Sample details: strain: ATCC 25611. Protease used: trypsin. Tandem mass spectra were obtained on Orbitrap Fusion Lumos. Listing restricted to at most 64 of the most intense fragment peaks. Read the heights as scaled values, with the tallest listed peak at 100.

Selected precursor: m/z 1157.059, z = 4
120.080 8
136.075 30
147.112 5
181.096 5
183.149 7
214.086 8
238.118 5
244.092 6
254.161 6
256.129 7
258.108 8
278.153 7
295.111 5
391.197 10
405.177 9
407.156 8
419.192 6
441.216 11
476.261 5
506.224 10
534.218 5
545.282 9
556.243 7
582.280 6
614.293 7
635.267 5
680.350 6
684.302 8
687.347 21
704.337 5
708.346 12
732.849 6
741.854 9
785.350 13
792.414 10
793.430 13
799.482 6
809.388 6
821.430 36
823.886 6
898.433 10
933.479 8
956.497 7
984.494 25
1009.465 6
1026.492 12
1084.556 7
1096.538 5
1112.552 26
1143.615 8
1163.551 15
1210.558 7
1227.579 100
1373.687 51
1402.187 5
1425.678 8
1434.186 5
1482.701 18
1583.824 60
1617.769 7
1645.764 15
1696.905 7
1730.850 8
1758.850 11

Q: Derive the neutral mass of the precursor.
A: 4624.207 Da = 4 × (m/z − 1.00728).

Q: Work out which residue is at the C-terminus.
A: K, lysine.

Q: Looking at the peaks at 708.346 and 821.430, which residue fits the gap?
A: A difference of 113.084 is observed; it matches leucine or isoleucine (L/I), residue mass 113.084.

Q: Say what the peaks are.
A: 120.08 F immonium | 136.08 Y immonium | 147.11 y1 | 238.12 internal PTG-H2O | 244.09 internal QD | 254.16 b2 | 256.13 internal PTG | 258.11 internal QE | 278.15 y2 | 295.11 internal FM(ox) | 405.18 internal FEQ | 407.16 internal YQD | 419.19 internal PTGY | 441.22 y3 | 476.26 internal PLHQ | 506.22 internal QETF | 545.28 b4 | 556.24 y4 | 582.28 y10^2 | 614.29 b9^2 | 680.35 a5 | 684.30 y6 | 687.35 y12^2 | 704.34 b11-H2O^2 | 708.35 b5 | 732.85 b12-H2O^2 | 741.85 b12^2 | 785.35 y7 | 792.41 y14^2 | 793.43 a6 | 821.43 b6 | 898.43 y8 | 956.50 a7 | 984.49 b7 | 1009.47 y9-NH3 | 1026.49 y9 | 1084.56 a8 | 1112.55 b8 | 1163.55 y10 | 1210.56 b9-NH3 | 1227.58 b9 | 1373.69 y12 | 1402.19 y24-CH4SO^2 | 1425.68 b11 | 1434.19 y24^2 | 1482.70 b12 | 1583.82 y14 | 1617.77 b26-H2O^2 | 1645.76 b13 | 1696.91 y15 | 1730.85 a14 | 1758.85 b14

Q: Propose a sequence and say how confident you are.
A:
#1 RPYQYLYQDPTGYIFM(ox)NQETFEQIPIPLHQITGADYMK [99%]